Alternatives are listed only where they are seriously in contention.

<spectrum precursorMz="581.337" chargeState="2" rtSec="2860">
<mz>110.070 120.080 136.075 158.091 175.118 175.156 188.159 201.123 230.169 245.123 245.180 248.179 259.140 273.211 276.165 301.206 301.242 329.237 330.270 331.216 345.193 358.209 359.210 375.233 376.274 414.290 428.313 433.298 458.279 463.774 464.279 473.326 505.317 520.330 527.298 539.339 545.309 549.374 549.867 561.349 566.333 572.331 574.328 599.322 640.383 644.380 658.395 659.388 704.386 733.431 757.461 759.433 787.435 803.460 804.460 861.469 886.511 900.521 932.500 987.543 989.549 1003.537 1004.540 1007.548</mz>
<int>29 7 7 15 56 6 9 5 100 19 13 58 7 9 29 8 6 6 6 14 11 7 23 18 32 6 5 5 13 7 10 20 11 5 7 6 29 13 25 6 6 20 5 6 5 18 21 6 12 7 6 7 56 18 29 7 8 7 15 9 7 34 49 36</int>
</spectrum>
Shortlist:
- [TMT6plex]-EVSIEISR | 98%
Modifications: a TMT 6/10/11-plex tag on the N-terminus
Chemical formula: C47[13C]4H89N12[15N]O17
Explained intensity: 42%
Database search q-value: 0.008
Measured neutral mass: 1160.659 Da
Order taken from the database: none
What each peak is: y(1) at 175.118; y(3) at 375.233; y(6) at 704.386; y(7) at 803.460; b(1) at 359.210; b(2) at 458.279; b(3) at 545.309; b(4) at 658.395; b(5) at 787.435; b(6) at 900.521; b(7) at 987.543; y(1)-NH3 at 158.091; y(2)-NH3 at 245.123; y(3)-NH3 at 358.209; b(3)-H2O at 527.298; b(4)-H2O at 640.383; a(1) at 331.216; prec-H2O 2+ at 572.331; tag ion at 230.169

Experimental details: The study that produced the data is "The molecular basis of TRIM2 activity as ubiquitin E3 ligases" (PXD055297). The study's record names Homo sapiens and Mus musculus. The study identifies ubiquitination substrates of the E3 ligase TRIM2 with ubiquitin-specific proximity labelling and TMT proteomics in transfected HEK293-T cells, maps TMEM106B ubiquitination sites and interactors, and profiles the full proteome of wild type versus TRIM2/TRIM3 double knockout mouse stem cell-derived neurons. Sample conditions: method: TMT isobaric labelling, high pH reversed-phase fractionation, nanoLC-MS/MS DDA; fraction: fraction 7. The protease here was trypsin. Method used for fragmentation: HCD.